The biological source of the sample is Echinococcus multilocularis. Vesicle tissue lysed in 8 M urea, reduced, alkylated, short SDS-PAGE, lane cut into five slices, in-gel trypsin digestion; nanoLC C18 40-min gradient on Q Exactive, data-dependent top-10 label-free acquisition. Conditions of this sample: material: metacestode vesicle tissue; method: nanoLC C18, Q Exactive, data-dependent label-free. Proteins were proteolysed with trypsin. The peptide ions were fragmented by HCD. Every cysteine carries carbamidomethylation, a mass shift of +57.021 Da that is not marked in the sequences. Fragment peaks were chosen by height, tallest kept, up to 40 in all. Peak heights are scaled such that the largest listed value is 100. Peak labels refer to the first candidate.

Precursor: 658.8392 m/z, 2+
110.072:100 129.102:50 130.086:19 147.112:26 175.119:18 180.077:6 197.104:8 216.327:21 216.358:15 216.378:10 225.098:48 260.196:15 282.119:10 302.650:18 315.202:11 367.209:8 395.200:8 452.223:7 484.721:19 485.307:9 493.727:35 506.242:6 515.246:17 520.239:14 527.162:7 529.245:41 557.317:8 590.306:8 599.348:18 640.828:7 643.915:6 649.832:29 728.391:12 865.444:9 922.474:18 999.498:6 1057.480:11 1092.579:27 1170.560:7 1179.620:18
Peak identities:
y1 +K: 147.112
y2 +L: 260.196
y5 +PGA: 485.307
y7 +GG: 599.348
y8 +E: 728.391
y9 +H: 865.444
y10 +G: 922.474
y12 +GI: 1092.579
y13 +S: 1179.620
y13++: 590.306
b2 +HS: 225.098
b3 +G: 282.119
b4 +I: 395.200
b5 +G: 452.223
b11++: 493.727
b12 +A: 1057.480
b12++: 529.245
b13 +L: 1170.560
y1-H2O: 129.102
y1-NH3: 130.086
b11-H2O++: 484.721
b12-H2O++: 520.239
a2: 197.104
a4: 367.209
prec-H2O++: 649.832
imm(H): 110.072
Possible identities:
* HSGIGHEGGPGALK | 99%
Molecular formula: C56H89N19O18
Precursor error: +0.4 ppm
Intensity explained: 78%
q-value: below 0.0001